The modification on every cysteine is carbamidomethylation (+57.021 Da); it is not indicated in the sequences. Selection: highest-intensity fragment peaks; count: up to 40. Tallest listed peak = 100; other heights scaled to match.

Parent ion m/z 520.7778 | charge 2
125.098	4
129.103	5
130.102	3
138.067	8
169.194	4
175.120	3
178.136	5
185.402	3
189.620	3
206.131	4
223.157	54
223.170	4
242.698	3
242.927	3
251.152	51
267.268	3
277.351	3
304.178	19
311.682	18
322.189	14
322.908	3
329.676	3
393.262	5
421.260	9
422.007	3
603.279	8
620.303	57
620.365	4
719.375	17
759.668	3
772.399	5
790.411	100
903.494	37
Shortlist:
* HLAVPSSSSR (prob. 0.99)
Theoretical neutral mass: 1039.5411 Da
Intensity explained: 81%
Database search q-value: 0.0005
Protein: Uncharacterized protein LOC113494451 isoform X1 (LOC113494451, A0A7E5VJY2)
Protein's organism: Trichoplusia ni
Observed mass: 1039.541 Da
Residues whose order the peaks leave open: P5-S9
Marked peaks:
  175.120 y1+
  223.157 a2+
  251.152 b2+
  304.178 b3-H2O+
  322.189 b3+
  393.262 a4+
  421.260 b4+
  603.279 y6-NH3+
  620.303 y6+
  719.375 y7+
  772.399 y8-H2O+
  790.411 y8+
  903.494 y9+

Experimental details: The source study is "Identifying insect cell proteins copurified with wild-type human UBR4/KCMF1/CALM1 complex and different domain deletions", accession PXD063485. Derived from Trichoplusia ni. Sample conditions: strain: High Five cells; material: purified recombinant human UBR4/KCMF1/CALM1 complex with copurified insect proteins; extract: HisTrap affinity and size-exclusion purification. The protein sample was treated with trypsin for digestion. Fragmentation: HCD; instrument: Orbitrap Exploris 480.